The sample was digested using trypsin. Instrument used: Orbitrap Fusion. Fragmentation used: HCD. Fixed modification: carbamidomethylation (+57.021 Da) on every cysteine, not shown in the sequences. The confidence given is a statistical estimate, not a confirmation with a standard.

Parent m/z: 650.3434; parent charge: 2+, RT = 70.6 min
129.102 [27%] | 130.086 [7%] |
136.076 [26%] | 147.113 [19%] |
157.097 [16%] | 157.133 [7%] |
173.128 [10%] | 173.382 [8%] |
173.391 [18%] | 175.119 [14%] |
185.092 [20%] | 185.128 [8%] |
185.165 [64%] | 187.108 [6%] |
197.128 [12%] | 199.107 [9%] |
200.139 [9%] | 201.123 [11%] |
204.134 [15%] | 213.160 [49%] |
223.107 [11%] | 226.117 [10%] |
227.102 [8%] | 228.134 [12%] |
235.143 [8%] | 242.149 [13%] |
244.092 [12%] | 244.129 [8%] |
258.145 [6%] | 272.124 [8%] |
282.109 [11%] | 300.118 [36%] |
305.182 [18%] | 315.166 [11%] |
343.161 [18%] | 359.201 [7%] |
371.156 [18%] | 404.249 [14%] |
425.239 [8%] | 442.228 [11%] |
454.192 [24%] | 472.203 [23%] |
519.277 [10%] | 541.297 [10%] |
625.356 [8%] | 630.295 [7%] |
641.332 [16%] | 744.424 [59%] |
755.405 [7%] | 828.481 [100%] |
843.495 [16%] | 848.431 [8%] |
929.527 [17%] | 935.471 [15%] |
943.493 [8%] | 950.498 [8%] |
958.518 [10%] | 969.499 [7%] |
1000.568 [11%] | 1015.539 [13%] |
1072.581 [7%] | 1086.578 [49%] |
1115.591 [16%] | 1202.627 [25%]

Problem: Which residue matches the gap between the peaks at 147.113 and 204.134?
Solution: Here the gap is 57.021, a match for glycine (G) with its residue mass of 57.021.

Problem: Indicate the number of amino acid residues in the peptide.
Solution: The peptide is 13 residues long.

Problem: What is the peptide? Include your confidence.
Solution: PSDATPVLDVTGK
Estimated probability: 0.99
Not ruled out: none

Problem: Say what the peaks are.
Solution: 129.102 = y1-H2O, 130.086 = y1-NH3, 147.113 = y1, 157.097 = a2, 185.092 = b2, 187.108 = y2-NH3, 204.134 = y2, 258.145 = int(VTG), 272.124 = a3, 282.109 = b3-H2O, 300.118 = b3, 305.182 = y3, 343.161 = a4, 371.156 = b4, 404.249 = y4, 425.239 = int(PVLD), 454.192 = b5-H2O, 472.203 = b5, 519.277 = y5, 625.356 = int(PVLDVT), 641.332 = precursor-H2O²⁺, 828.481 = y8, 929.527 = y9, 1000.568 = y10, 1115.591 = y11, 1202.627 = y12

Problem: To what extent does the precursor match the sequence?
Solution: theoretical_mz=650.3432; error=+0.3 ppm.